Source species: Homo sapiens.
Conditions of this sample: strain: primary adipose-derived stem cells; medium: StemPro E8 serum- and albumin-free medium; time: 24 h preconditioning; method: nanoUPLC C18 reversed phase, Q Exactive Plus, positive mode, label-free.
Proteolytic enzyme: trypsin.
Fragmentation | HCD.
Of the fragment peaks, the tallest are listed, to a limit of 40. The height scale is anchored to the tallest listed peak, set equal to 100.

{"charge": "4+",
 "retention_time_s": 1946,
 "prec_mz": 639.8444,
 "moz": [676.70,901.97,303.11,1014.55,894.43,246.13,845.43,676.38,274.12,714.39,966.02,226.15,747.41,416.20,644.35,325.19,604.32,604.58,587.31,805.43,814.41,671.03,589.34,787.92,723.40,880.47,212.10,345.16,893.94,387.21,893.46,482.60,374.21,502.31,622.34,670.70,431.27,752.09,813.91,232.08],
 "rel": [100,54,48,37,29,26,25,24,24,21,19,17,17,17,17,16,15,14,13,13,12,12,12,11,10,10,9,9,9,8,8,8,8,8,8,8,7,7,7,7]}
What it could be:
#1 AAC[Carbamidomethyl]LLPKLDELRDEGKASSAKQR 99%
Modifications: carbamidomethylation on C3 | Calculated mass: 2555.3490 Da | Precursor mass error: -0.2 ppm | Bonds covered: 14 of 22 | Source protein: Albumin (ALB, P02768) | Measured neutral mass: 2555.348 Da | Residues whose order the peaks leave open: L11-K16, K21-R23
Assignments: 676.70 y18+++, 901.97 y16++, 303.11 b3+, 1014.55 y18++, 246.13 internal C[Carbamidomethyl]L-CO, 845.43 y15++, 676.38 y6+, 274.12 internal C[Carbamidomethyl]L, 714.39 y19+++, 966.02 y17++, 226.15 internal PK, 747.41 y7+, 416.20 b4+, 644.35 y17+++, 604.32 b11-NH3++, 805.43 y21+++, 589.34 y5+, 787.92 y14++, 723.40 y13++, 345.16 internal AC[Carbamidomethyl]L, 387.21 internal C[Carbamidomethyl]LL, 893.46 y16-NH3++, 482.60 y13+++, 374.21 y7++, 502.31 y4+, 431.27 y3+, 752.09 y20+++, 232.08 internal AC[Carbamidomethyl]